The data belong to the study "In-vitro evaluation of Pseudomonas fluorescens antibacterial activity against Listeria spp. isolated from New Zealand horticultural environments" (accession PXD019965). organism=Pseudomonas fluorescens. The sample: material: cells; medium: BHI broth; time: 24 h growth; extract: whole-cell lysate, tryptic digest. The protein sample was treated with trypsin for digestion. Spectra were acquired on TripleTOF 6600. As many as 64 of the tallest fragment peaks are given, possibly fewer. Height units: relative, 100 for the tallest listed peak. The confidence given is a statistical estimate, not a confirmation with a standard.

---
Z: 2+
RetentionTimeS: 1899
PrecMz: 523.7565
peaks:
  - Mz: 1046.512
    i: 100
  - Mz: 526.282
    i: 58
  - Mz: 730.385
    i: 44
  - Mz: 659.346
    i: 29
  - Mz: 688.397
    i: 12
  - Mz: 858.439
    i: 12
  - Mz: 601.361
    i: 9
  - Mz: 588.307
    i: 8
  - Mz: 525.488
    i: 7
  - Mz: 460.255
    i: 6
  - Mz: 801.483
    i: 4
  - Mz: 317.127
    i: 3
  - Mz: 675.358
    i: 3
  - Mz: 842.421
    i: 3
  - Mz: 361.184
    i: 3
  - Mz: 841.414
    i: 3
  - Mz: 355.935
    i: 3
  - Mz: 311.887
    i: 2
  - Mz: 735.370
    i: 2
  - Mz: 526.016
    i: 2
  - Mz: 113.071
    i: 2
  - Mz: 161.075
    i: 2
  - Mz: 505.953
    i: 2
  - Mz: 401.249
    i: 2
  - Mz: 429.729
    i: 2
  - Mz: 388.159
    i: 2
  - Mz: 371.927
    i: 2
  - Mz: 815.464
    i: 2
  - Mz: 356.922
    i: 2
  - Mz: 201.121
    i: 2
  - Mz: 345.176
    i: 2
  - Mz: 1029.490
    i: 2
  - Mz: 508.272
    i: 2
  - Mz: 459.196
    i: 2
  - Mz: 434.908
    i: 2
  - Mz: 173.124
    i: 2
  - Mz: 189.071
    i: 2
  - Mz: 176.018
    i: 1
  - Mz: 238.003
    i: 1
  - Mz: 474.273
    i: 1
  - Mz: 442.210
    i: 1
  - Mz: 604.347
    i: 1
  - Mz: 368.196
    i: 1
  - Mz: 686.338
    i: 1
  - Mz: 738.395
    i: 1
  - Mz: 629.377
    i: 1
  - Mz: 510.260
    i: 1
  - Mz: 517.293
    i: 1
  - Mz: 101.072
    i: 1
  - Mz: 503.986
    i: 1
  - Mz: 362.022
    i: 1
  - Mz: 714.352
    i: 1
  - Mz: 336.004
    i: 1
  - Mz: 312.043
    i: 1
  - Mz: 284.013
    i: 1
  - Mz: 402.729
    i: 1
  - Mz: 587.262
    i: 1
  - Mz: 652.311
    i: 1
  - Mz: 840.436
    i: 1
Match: GMQAAQVRGE
Match probability: 99%
Modifications: none
Molecular formula: C41H71N15O15S
Mass error: +0.9 ppm
Intensity explained: 33%
Organism: Pseudomonas fluorescens
Order not fixed by the main ion series: G1-M2, G9-E10
Ion assignments:
y7	730.385
y6	659.346
y8	858.439
y5	588.307
y4	460.255
b3	317.127
b8	842.421
y3	361.184
y8-NH3	841.414
a2	161.075
y8^2+	429.729
b4	388.159
b5	459.196
b2	189.071
b7	686.338
Q immonium	101.072
b6	587.262
y8-H2O	840.436